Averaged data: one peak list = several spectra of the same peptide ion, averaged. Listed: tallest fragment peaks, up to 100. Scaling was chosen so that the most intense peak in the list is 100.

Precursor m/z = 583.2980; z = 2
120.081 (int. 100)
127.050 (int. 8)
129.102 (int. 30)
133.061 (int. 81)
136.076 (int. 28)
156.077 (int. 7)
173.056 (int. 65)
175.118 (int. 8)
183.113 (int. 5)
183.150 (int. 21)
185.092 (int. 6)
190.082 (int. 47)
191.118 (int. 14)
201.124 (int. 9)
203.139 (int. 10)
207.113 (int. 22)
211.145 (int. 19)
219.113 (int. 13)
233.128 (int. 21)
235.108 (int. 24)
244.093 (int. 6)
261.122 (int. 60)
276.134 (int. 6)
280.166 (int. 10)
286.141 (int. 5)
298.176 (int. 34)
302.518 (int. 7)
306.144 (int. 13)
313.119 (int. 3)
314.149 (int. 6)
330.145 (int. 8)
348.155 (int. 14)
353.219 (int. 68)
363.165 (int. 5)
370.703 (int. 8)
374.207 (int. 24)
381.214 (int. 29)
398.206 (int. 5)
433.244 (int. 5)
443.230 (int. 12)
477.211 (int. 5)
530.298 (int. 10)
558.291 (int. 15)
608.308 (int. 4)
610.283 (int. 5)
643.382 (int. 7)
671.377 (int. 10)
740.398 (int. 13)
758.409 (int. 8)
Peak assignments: 120.081 = imm F, 133.061 = y1, 136.076 = imm Y, 173.056 = y2-NH3, 183.113 = int. LS-H2O, 183.150 = a2, 185.092 = int. SP, 190.082 = y2, 191.118 = int. FA-CO, 201.124 = int. LS, 207.113 = int. SF-CO, 211.145 = b2, 219.113 = int. FA, 235.108 = int. SF, 244.093 = y3-NH3, 261.122 = y3, 276.134 = int. FAG, 280.166 = b3-H2O, 298.176 = b3, 306.144 = int. SFA, 330.145 = int. SPY-H2O, 348.155 = int. SPY, 363.165 = int. SFAG, 374.207 = int. PYL, 477.211 = y5-H2O, 530.298 = a5, 558.291 = b5, 608.308 = y6, 643.382 = a6, 671.377 = b6, 740.398 = b7-H2O, 758.409 = b7
Putative IDs: {"PLSPYLSFAGN": "99%"}
Modified residues: none; Protein: Protein YjdN (yjdN, P16681)

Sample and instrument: Biological source: Escherichia coli. Fragmented using HCD.